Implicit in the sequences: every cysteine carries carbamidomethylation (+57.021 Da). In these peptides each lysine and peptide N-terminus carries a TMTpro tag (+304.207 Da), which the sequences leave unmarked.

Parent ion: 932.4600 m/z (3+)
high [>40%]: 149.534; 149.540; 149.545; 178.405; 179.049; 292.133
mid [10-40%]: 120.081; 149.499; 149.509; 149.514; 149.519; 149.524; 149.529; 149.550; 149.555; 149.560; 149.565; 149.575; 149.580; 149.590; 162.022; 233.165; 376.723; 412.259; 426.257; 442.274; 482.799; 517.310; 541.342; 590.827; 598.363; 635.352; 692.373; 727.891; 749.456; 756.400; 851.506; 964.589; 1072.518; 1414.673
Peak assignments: y1 +C at 179.049, y2 +I at 292.133, b1 +H at 442.274, b2 +V at 541.342, b3 +G at 598.363, b5^2 +PG at 376.723, b6 +V at 851.506, b6^2 at 426.257, b7 +L at 964.589, b7^2 at 482.799, b10^2 +SM(ox)A at 635.352, b11^2 +N at 692.373, b12^2 +A at 727.891, b13^2 +G at 756.400, b8-18^2 at 517.310, b9-18^2 at 590.827, F immonium at 120.081
Hits:
1. HVGPGVLSM(ox)ANAGPNTNGSQFFIC | 99%
Formula: C115[13C]7H188N32[15N]2O37S2 | Calculated monoisotopic mass: 2794.3492 Da | Explained intensity: 39% | Protein's organism: Homo sapiens | Termini: one end was not made by the enzyme | Order not shown by the fragments: P4-G5, S8-A10, P14-F22

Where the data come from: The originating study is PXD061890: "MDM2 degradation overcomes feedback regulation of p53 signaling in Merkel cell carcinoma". The biological source of the sample is Homo sapiens. Protease for the digest: trypsin. For these measurements the instrument was Orbitrap Fusion Lumos and fragmentation was done by HCD.